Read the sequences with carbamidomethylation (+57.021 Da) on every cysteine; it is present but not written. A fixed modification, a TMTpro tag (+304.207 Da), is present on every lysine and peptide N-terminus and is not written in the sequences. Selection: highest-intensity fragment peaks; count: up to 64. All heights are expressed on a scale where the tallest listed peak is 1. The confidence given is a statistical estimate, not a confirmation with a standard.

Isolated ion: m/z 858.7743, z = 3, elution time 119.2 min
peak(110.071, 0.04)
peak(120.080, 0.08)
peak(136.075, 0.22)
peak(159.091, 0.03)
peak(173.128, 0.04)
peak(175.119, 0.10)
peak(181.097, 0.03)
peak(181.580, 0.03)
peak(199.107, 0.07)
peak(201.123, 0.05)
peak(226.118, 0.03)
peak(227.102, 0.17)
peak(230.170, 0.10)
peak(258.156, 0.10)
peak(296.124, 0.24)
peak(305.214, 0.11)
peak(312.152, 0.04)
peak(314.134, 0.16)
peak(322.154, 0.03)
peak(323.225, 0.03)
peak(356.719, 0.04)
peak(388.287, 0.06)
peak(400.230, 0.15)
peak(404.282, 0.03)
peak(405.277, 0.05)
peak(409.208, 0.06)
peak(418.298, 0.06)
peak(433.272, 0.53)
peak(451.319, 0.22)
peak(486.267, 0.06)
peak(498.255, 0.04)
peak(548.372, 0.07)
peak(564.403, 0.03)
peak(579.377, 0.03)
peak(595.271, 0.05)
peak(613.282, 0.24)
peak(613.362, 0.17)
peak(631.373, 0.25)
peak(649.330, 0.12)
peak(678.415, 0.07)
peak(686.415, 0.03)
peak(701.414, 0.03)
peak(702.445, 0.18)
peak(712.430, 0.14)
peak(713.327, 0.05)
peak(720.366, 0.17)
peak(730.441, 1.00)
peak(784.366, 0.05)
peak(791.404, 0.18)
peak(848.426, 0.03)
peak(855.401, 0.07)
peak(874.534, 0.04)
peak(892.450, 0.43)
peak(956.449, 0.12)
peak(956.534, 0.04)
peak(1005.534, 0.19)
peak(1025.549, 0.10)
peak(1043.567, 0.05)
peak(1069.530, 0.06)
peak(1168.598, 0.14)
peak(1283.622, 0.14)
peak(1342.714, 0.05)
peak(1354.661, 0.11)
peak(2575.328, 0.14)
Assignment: QPTVPESLADYITAAYVEM[Oxidation]R, very strong, 99%
Calculated monoisotopic mass: 2573.3008 Da
From protein: DNA replication licensing factor MCM7 (Mcm7, Q61881)
Protein positions: 570-589
Species: Mus musculus
Neutral mass: 2573.301 Da
Residues the ladder does not order: P2-T3, P5-E6, L8-D10, Y16-E18
Ions assigned: 136.075 imm Y, 173.128 int(TV-28), 175.119 y1, 181.097 int(PT-18), 199.107 int(PT), 201.123 int(TV), 227.102 int(PE), 258.156 y2-64, 296.124 int(PES-18), 305.214 intact tag, 314.134 int(PES), 322.154 y2, 405.277 a1, 433.272 b1, 486.267 y4-64, 498.255 int(PESLA), 613.282 int(PESLAD), 613.362 b3-18, 631.373 b3, 649.330 y5-64, 702.445 a4, 712.430 b4-18, 713.327 y5, 720.366 y6-64, 730.441 b4, 784.366 y6, 791.404 y7-64, 855.401 y7, 892.450 y8-64, 956.449 y8, 956.534 b6, 1005.534 y9-64, 1025.549 b7-18, 1043.567 b7, 1069.530 y9, 1168.598 y10-64, 1283.622 y11-64, 1342.714 b10, 1354.661 y12-64

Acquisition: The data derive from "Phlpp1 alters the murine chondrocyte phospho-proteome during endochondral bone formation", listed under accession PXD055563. The sample analysed here came from Mus musculus. Sample conditions: material: chondrocytes; extract: total protein (unenriched); fraction: 04. For digestion, trypsin was used. Spectrometer: Orbitrap Fusion Lumos.